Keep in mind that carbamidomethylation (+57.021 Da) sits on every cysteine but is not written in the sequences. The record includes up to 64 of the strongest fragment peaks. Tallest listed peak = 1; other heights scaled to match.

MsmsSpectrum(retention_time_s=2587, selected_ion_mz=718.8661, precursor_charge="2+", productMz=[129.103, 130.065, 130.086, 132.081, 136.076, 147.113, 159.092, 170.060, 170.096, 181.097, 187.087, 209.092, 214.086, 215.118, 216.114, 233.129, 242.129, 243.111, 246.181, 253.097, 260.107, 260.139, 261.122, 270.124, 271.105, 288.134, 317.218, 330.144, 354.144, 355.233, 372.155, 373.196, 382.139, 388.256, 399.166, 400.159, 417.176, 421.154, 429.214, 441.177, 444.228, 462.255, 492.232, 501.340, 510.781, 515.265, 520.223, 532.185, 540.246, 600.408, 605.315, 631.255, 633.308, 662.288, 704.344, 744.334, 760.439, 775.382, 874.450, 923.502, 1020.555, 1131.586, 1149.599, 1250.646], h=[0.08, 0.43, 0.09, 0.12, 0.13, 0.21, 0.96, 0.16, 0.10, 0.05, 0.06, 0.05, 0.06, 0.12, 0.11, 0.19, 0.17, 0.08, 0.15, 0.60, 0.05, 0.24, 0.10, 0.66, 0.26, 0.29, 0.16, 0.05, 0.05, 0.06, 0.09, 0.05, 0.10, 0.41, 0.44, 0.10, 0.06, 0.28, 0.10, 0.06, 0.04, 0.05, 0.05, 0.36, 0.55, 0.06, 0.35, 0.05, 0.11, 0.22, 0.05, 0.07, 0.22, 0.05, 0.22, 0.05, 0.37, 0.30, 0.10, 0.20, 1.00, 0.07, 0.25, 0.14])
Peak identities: y1 +K = 147.11, y2 +V = 246.18, y3 +A = 317.22, y4 +A = 388.26, y5 +I = 501.34, y6 +V = 600.41, y7 +C = 760.44, y8 +Y = 923.50, y8 2+ = 462.26, y9 +P = 1020.56, y9 2+ = 510.78, y10 +E = 1149.60, y11 +T = 1250.65, b2 +WT = 288.13, b3 +E = 417.18, y1-H2O = 129.10, y1-NH3 = 130.09, y10-H2O = 1131.59, b2-H2O = 270.12, b3-H2O = 399.17, a2 = 260.14, int PY-CO = 233.13, int CV = 260.11, int PY = 261.12, int VIAA = 355.23, int PYC = 421.15, int CVIA = 444.23, int PYCV = 520.22, int PYCVI = 633.31, int PYCVIA = 704.34, Y immonium = 136.08, W immonium = 159.09
First choice: WTEPYCVIAAVK
Conf.: near certain, 99%
Modified residues: only the fixed ones
Calculated mass: 1435.7170 Da
Mass error: +0.5 ppm
Intensity explained: 69%

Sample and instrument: Method used for fragmentation: HCD. Sample: chemically synthesised peptides.